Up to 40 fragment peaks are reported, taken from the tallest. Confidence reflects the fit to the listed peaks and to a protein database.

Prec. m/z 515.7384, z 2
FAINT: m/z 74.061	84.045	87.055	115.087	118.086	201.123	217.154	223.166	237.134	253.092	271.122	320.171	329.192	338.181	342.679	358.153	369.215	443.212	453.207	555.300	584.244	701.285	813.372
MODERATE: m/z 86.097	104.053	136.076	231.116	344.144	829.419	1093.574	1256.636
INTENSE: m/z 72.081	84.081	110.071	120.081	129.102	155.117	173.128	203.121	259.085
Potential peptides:
  VMVDEVVHC | almost certain
Modified residues: none; Elemental formula: C43H71N11O14S2; Precursor mass error: -0.1 ppm; Explained intensity: 46%; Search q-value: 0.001; Neutral mass: 1029.462 Da
Assigned peaks: 72.081 imm(V); 110.071 imm(H); 203.121 a2; 259.085 y2; 104.053 imm(M); 231.116 b2; 344.144 int(VDE); 358.153 y3; 84.045 imm(E-H2O); 443.212 int(VDEV); 237.134 int(VH); 701.285 y6

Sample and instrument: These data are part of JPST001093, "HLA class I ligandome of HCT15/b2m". Source species: Homo sapiens. Which protease was used? None; the peptides were measured undigested. Acquisition instrument: Q Exactive.